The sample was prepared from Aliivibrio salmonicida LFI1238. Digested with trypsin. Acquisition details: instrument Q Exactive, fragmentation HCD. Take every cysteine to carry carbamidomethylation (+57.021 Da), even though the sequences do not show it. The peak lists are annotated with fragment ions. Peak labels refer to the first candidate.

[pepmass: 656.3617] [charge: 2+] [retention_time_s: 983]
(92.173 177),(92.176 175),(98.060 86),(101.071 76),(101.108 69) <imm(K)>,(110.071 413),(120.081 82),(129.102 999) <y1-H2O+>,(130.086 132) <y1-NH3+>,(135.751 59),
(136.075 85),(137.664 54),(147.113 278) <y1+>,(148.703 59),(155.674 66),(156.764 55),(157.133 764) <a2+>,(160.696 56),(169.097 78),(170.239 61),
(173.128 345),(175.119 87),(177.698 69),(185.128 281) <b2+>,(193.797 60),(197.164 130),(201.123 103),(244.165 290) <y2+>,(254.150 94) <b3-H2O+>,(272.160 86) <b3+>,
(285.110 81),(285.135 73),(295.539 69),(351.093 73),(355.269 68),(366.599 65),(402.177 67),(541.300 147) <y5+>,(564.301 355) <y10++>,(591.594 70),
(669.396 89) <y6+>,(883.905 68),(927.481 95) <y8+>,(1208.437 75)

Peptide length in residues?
Peptide length = 12 residues.

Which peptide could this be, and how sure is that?
AISIEEKPEAPK (almost certain, 99%)

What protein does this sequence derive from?
Glucose-1-phosphate thymidylyltransferase (rmlA, B6EHC7), residues 154 to 165.

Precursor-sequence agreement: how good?
The deviation from the calculated m/z of 656.3614 is +0.5 ppm.

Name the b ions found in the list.
b2 and b3.